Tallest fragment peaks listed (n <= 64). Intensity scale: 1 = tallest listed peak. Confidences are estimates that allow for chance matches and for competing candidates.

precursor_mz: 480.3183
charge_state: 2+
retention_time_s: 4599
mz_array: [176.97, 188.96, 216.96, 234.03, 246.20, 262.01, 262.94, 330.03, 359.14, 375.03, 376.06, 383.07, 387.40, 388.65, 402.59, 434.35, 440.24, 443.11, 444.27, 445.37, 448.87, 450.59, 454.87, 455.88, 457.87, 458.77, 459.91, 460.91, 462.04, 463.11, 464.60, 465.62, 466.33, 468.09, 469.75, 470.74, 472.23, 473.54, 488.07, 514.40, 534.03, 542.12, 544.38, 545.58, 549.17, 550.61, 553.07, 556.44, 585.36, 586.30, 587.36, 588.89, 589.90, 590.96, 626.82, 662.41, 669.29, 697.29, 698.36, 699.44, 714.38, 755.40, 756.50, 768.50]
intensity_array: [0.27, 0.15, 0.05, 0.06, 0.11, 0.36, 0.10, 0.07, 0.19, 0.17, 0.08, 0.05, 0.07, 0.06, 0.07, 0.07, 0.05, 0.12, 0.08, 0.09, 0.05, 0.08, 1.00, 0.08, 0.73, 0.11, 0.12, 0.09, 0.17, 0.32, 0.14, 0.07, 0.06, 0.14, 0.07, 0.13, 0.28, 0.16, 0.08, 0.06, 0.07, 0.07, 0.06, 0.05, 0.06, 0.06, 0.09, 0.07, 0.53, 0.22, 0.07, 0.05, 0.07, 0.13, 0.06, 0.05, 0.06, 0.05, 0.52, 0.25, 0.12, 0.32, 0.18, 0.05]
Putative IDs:
1. (cam)-FGLLLLVK - 80%
2. none of these - 20%
What each peak is: 585.36 is y_5; 698.36 is y_6; 262.01 is b_2; 755.40 is y_7; 472.23 is y_4; 176.97 is a_1; 699.44 is y_6 M+1; 586.30 is y_5 M+1; 359.14 is y_3; 756.50 is y_7 M+1; 375.03 is b_3; 714.38 is b_6; 246.20 is y_2; 488.07 is b_4; 234.03 is a_2

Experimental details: Experimental condition: material: liver. Proteins were digested with trypsin. The data were collected using CID fragmentation. Expect fragment mass errors of up to 0.5 m/z.